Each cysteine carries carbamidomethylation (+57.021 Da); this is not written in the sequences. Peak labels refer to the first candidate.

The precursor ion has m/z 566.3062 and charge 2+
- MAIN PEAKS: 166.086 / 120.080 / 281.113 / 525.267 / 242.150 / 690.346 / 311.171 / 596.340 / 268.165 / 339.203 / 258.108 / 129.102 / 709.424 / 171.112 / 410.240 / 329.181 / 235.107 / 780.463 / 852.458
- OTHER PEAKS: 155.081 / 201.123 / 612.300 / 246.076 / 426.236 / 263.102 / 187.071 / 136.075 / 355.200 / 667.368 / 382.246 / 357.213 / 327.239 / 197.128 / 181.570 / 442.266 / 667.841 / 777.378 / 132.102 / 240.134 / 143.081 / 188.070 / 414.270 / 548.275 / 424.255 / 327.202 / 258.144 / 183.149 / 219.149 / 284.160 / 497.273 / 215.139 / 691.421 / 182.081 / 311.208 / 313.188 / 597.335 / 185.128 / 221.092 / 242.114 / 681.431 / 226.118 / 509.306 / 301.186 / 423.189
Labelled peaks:
166.086,y1
281.113,y2
423.189,y4
690.346,y7
777.378,y8
171.112,b2
242.150,b3
442.266,b5
596.340,b7
709.424,b8
780.463,b9
263.102,y2-H2O
424.255,b5-H2O
414.270,a5
681.431,a8
143.081,int(AA)
155.081,int(PG)
185.128,int(AL)
187.071,int(AD)
201.123,int(LS)
242.114,int(SPG)
258.108,int(AAD)
268.165,int(PGL)
313.188,int(GLAA)
329.181,int(GALS)
339.203,int(PGLA)
355.200,int(LSPG)
410.240,int(PGLAA)
525.267,int(PGLAAD)
120.080,Imm-F
Candidate sequences:
  IGALSPGLAADF | 0.99
Modifications: none; Formula: C52H82N12O16; Calculated mass: 1130.5972 Da; Share of listed intensity explained: 68%; Bond coverage: 9 of 11; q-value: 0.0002; From protein: Methylmalonic aciduria type A protein, mitochondrial (MMAA, Q8IVH4); Organism: Homo sapiens; Precursor neutral mass: 1130.598 Da

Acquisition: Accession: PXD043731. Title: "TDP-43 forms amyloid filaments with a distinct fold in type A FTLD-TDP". Origin (species): Homo sapiens. Protein digestion was performed with chymotrypsin. The measurements used Orbitrap Eclipse as the mass spectrometer and HCD for fragmentation.